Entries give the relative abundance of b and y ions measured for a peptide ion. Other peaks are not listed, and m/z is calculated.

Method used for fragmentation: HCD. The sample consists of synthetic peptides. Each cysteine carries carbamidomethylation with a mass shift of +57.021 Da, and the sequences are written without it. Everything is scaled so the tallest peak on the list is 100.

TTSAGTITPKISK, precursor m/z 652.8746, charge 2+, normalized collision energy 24
147.113	11	y1
203.103	35	b2
234.145	17	y2
290.135	8	b3
347.229	5	y3
361.172	11	b4
418.193	2	b5
472.792	3	y9++
508.311	12	y10++
519.241	10	b6
551.827	100	y11++
572.377	40	y5
602.351	17	y12++
632.325	7	b7
673.424	44	y6
733.373	3	b8
786.508	43	y7
887.556	25	y8
944.578	75	y9
1015.615	23	y10
1071.604	12	b11
1102.647	53	y11
1158.636	7	b12

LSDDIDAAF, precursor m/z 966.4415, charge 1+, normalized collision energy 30
201.123	28	b2
237.123	3	y2
316.150	13	b3
431.177	100	b4
544.261	9	b5
659.288	15	b6
730.325	7	b7
801.362	5	b8

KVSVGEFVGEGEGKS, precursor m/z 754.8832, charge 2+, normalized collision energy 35
228.171	39	b2
234.145	28	y2
291.166	56	y3
315.203	22	b3
414.271	11	b4
420.209	6	y4
477.230	67	y5
600.335	17	b6
606.273	17	y6
663.294	100	y7
747.404	22	b7
762.363	39	y8
846.472	22	b8
903.493	11	b9
909.431	33	y9
1032.536	11	b10
1038.474	11	y10
1089.557	6	b11
1095.495	56	y11
1194.564	17	y12
1218.600	11	b12
1275.622	6	b13
1281.596	44	y13
1380.664	11	y14

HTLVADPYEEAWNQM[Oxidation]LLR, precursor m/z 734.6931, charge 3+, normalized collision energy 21
175.119	50	y1
288.203	25	y2
367.695	33	b7++
395.716	8	y6++
401.287	17	y3
449.227	17	b8++
488.755	50	y7++
513.748	50	b9++
522.303	17	b5
524.274	25	y8++
548.323	25	y4
578.269	67	b10++
588.795	17	y9++
613.788	58	b11++
637.330	67	b6
653.316	8	y10++
676.381	33	y5
706.828	25	b12++
790.424	100	y6
827.878	17	b14++
897.446	50	b8
901.396	25	b15++
957.938	17	b16++
976.503	83	y7
1014.480	8	b17++
1026.489	33	b9
1047.540	33	y8
1155.532	25	b10
1176.583	25	y9
1226.569	67	b11
1305.626	8	y10

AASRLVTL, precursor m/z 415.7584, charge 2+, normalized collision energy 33
132.102	74	y1
143.081	25	b2
193.611	2	b4++
233.150	70	y2
350.211	2	b7++
386.215	57	b4
499.299	66	b5
598.367	100	b6
601.403	4	y5
688.435	97	y6
699.415	43	b7
759.472	37	y7

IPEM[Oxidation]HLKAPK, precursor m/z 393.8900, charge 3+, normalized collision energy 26
147.113	2	y1
244.166	14	y2
278.694	1	y5++
315.203	7	y3
420.742	5	y7++
443.298	4	y4
485.263	9	y8++
533.789	100	y9++
556.382	3	y5
624.281	4	b5
693.441	3	y6
840.476	3	y7

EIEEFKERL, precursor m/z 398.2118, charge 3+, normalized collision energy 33
132.102	8	y1
243.134	5	b2
273.174	14	y4++
288.203	30	y2
346.708	45	y5++
411.229	7	y6++
417.246	100	y3
475.751	24	y7++
532.293	3	y8++
545.341	91	y4
692.409	66	y5
821.452	15	y6
950.494	5	y7

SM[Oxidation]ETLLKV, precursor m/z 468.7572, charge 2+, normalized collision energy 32
118.086	26	y1
235.075	53	b2
246.181	100	y2
359.265	29	y3
364.117	13	b3
425.241	5	y7++
465.165	23	b4
472.349	12	y4
573.397	25	y5
578.249	15	b5
691.333	4	b6
702.440	58	y6
849.475	5	y7

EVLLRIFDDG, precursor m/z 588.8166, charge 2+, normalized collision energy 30
191.066	40	y2
229.118	46	b2
306.093	15	y3
342.202	11	b3
453.162	8	y4
474.761	3	y8++
566.246	2	y5
611.388	12	b5
722.347	48	y6
724.472	9	b6
835.431	54	y7
871.540	16	b7
948.515	100	y8
986.567	13	b8
1047.583	3	y9

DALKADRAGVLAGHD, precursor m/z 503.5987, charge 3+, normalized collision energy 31
134.045	3	y1
187.071	31	b2
271.104	21	y2
300.155	6	b3
328.125	16	y3
385.711	4	b7++
399.162	9	y4
448.241	12	y9++
449.741	3	b9++
499.275	13	b10++
505.754	13	y10++
512.246	9	y5
541.273	95	y11++
555.817	9	b11++
591.336	6	b12++
605.320	100	y12++
619.846	29	b13++
661.862	35	y13++
668.336	3	y7
997.543	3	b10

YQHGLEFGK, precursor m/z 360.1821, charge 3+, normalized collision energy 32
147.113	50	y1
176.105	2	y3++
204.134	100	y2
215.098	11	b3++
243.608	2	b4++
292.129	2	b2
300.150	10	b5++
351.203	63	y3
364.672	1	b6++
394.208	17	y7++
429.188	10	b3
480.245	20	y4
486.210	10	b4
593.329	6	y5
599.294	7	b5
650.351	39	y6
728.336	6	b6
787.410	3	y7

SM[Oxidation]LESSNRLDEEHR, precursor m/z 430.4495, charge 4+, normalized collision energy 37
156.593	18	y2++
175.119	100	y1
235.075	26	b2
312.178	93	y2
343.149	4	y5++
399.691	6	y6++
441.220	25	y3
477.741	7	y7++
534.763	17	y8++
570.263	35	y4
578.279	25	y9++
621.795	84	y10++
685.290	20	y5
686.316	64	y11++
798.374	15	y6

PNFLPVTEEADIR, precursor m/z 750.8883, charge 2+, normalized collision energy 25
175.119	2	y1
212.103	30	b2
288.203	23	y2
359.171	77	b3
472.255	49	b4
474.267	3	y4
515.264	5	y9++
569.308	2	b5
571.806	2	y10++
603.310	2	y5
668.377	2	b6
732.352	3	y6
833.400	6	y7
932.468	3	y8
1029.521	100	y9
1142.605	8	y10
1213.573	4	b11
1289.674	7	y11